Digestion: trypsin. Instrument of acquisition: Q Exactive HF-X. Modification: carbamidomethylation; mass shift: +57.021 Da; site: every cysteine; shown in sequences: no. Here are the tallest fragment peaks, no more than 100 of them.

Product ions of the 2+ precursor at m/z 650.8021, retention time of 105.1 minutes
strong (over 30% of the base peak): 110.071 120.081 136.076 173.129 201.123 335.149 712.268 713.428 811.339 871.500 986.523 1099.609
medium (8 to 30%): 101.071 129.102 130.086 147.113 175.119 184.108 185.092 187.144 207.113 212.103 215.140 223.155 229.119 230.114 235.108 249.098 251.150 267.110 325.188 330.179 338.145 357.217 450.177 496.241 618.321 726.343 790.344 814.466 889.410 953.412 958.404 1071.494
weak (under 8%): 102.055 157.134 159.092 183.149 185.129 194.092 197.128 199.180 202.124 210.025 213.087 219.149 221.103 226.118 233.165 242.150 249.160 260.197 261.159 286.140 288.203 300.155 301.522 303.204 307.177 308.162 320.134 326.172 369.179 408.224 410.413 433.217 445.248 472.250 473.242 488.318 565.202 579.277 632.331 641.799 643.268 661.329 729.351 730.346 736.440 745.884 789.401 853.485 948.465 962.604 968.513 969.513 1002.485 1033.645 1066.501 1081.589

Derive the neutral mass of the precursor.
With 1.00728 as the proton mass, (m/z − 1.00728) × 2 = 1299.590 Da.

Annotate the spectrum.
y1 = 175.119, y2 = 335.149, y3 = 450.177, y4 = 565.202, y5 = 712.268, y6 = 811.339, y7 = 958.404, y8 = 1071.494, b2 = 230.114, b2-H2O = 212.103, b2-NH3 = 213.087, b3-H2O = 325.188, b3-NH3 = 326.172, b4-H2O = 472.250, b4-NH3 = 473.242, a1 = 101.071, parent-H2O++ = 641.799, F immonium = 120.081

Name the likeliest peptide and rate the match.
1. QTLFVFDDCR (0.99)